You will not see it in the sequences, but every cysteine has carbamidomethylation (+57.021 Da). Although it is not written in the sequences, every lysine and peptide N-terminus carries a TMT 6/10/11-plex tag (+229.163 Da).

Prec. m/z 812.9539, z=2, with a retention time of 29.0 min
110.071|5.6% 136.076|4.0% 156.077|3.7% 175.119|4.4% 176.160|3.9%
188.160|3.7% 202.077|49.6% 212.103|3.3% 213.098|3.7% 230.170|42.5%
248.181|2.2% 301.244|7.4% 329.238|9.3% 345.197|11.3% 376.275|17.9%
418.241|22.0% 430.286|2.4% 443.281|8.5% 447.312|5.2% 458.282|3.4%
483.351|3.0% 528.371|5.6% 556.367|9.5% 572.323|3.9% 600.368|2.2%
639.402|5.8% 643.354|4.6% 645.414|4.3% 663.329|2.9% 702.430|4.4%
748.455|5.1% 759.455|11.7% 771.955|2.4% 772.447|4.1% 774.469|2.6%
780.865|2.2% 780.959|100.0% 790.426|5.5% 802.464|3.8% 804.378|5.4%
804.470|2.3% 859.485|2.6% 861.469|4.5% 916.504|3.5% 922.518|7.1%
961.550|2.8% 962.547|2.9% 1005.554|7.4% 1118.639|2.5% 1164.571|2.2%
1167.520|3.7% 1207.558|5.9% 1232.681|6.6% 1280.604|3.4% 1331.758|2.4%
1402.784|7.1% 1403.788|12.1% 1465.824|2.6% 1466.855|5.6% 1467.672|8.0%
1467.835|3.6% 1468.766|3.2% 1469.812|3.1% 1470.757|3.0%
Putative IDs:
1) VNLM[Oxidation]YGGPTAK - fairly high, 90%
Theoretical neutral mass: 1623.9060 Da
Share of listed intensity explained: 53%
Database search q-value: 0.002
From protein: MCE family protein (EU348_13330, A0A411DP20)
Position in protein: 113-123
Order not fixed by the main ion series: P8-T9
Peak identities:
110.071|5.6% [?] 136.076|4.0% [Y immonium] 156.077|3.7% [?] 175.119|4.4% [?] 176.160|3.9% [?]
188.160|3.7% [?] 202.077|49.6% [?] 212.103|3.3% [?] 213.098|3.7% [?] 230.170|42.5% [whole tag]
248.181|2.2% [?] 301.244|7.4% [a1] 329.238|9.3% [b1] 345.197|11.3% [?] 376.275|17.9% [y1]
418.241|22.0% [?] 430.286|2.4% [y2-NH3] 443.281|8.5% [b2] 447.312|5.2% [y2] 458.282|3.4% [?]
483.351|3.0% [?] 528.371|5.6% [a3] 556.367|9.5% [b3] 572.323|3.9% [?] 600.368|2.2% [?]
639.402|5.8% [b4-CH4SO] 643.354|4.6% [?] 645.414|4.3% [y4] 663.329|2.9% [?] 702.430|4.4% [y5]
748.455|5.1% [?] 759.455|11.7% [y6] 771.955|2.4% [?] 772.447|4.1% [?] 774.469|2.6% [?]
780.865|2.2% [?] 780.959|100.0% [precursor-CH4SO++] 790.426|5.5% [?] 802.464|3.8% [b5-CH4SO] 804.378|5.4% [?]
804.470|2.3% [?] 859.485|2.6% [b6-CH4SO] 861.469|4.5% [?] 916.504|3.5% [b7-CH4SO] 922.518|7.1% [y7]
961.550|2.8% [?] 962.547|2.9% [?] 1005.554|7.4% [y8-CH4SO] 1118.639|2.5% [y9-CH4SO] 1164.571|2.2% [?]
1167.520|3.7% [?] 1207.558|5.9% [?] 1232.681|6.6% [y10-CH4SO] 1280.604|3.4% [?] 1331.758|2.4% [?]
1402.784|7.1% [?] 1403.788|12.1% [?] 1465.824|2.6% [?] 1466.855|5.6% [?] 1467.672|8.0% [?]
1467.835|3.6% [?] 1468.766|3.2% [?] 1469.812|3.1% [?] 1470.757|3.0% [?]

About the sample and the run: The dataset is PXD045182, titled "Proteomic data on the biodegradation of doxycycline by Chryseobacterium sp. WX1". Taxon: Chryseobacterium sp. P567. The sample: strain: WX1; material: cells; time: 24 h; medium: doxycycline degradation medium. The digesting enzyme was trypsin. For these measurements the instrument was Orbitrap Exploris 480 and fragmentation was done by HCD.